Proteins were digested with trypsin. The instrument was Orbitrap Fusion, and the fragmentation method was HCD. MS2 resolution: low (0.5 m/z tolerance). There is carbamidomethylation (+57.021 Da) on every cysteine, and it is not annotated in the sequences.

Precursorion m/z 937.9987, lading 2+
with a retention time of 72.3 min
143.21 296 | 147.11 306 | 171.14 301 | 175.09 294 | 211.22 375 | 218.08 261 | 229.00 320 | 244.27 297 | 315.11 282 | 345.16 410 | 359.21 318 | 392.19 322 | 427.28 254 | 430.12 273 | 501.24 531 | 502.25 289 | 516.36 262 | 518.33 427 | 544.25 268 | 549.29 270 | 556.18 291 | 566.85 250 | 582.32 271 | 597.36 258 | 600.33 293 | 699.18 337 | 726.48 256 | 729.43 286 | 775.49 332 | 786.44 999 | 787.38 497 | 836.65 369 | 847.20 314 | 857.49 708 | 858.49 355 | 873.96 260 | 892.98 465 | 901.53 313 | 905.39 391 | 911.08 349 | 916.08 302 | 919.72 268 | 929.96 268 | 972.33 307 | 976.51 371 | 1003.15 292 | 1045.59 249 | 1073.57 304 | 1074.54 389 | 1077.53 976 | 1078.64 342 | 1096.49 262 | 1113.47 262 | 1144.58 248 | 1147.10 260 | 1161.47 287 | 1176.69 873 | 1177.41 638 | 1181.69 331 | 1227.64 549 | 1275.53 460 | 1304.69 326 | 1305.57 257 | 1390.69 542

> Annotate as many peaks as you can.
y1 147.11 | y5 549.29 | y8 905.39 | y9 976.51 | y10 1077.53 | y11 1176.69 | y12 1275.53 | y13 1390.69 | b2 171.14 | b6 600.33 | b7 699.18 | y3-H2O 359.21 | y4-H2O 430.12 | b6-H2O 582.32 | a2 143.21 | y10 M+1 1078.64

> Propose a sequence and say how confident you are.
- AVSNLDVVTADLQTAVMK (confidence 0.99)

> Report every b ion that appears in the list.
b2, b6 and b7.

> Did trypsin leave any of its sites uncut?
None present.

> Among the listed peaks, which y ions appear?
y1, y5, y8, y9, y10, y11, y12 and y13.

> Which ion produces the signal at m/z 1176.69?
The signal at m/z 1176.69 is annotated y11: the last 11 residues (VTADLQTAVMK), charge 1+.